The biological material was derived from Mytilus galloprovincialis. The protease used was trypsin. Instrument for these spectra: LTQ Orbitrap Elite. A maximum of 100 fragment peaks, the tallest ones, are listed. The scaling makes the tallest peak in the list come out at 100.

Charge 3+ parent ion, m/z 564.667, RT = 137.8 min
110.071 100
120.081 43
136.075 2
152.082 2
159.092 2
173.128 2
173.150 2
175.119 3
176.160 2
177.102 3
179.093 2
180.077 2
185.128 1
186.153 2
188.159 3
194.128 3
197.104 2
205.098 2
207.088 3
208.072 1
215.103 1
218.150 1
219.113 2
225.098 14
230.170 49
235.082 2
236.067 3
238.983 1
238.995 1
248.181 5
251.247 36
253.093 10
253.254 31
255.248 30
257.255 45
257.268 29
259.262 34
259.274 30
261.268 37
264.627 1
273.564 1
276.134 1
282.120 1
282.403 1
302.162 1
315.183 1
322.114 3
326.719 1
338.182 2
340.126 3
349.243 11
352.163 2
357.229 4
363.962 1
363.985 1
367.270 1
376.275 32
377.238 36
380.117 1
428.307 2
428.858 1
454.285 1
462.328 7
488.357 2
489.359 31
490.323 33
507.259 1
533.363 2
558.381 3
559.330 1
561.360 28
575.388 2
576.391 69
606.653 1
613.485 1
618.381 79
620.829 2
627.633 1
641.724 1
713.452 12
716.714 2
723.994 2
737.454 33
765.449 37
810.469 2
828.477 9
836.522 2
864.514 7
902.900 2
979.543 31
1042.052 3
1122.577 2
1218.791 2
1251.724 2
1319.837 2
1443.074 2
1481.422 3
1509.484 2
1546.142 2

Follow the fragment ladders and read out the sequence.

The neutral mass calculated from the precursor m/z 564.667 and charge 3+ is 1690.979 Da.

Stepping through the y ions from the C-terminus, beginning from water plus a proton (19.018):
y1 376.275: +357.257 = K(+229.16)
y2 489.359: +113.084 = L/I
y3 576.391: +87.032 = S
y4 713.452: +137.061 = H
y5 828.477: +115.025 = D
Last y ion to whole peptide (MH+): 863.51 = a gap that this step does not resolve

b ions, from the N-terminus, starting at a proton (1.007):
b1 377.238: +376.231 = F with the terminal +229.16
b2 490.323: +113.085 = L/I
b3 561.360: +71.037 = A
b4 618.381: +57.021 = G
b5 765.449: +147.068 = F
b6 864.514: +99.065 = V
b7 979.543: +115.029 = D

The matching peptide is [+229.1629]-FLAGFVDHSLK[+229.1629]; 1690.981 Da is its calculated mass. The ladders do not distinguish L from I.

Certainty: high, 99%
Explained peaks: 110.071 (immonium H); 120.081 (immonium F); 177.102 (int(GF-CO)); 185.128 (int(LA)); 197.104 (int(HS-CO)); 205.098 (int(GF)); 207.088 (int(HS-H2O)); 215.103 (int(VD)); 225.098 (int(HS)); 230.170 (intact tag); 253.093 (int(DH)); 276.134 (int(AGF)); 322.114 (int(DHS-H2O)); 338.182 (int(HSL)); 340.126 (int(DHS)); 349.243 (a1+); 352.163 (int(VDH)); 357.229 (y4++); 376.275 (y1+); 377.238 (b1+); 462.328 (a2+); 489.359 (y2+); 490.323 (b2+); 533.363 (a3+); 558.381 (y3-H2O+); 561.360 (b3+); 576.391 (y3+); 618.381 (b4+); 713.452 (y4+); 737.454 (a5+); 765.449 (b5+); 810.469 (y5-H2O+); 828.477 (y5+); 836.522 (a6+); 864.514 (b6+); 979.543 (b7+)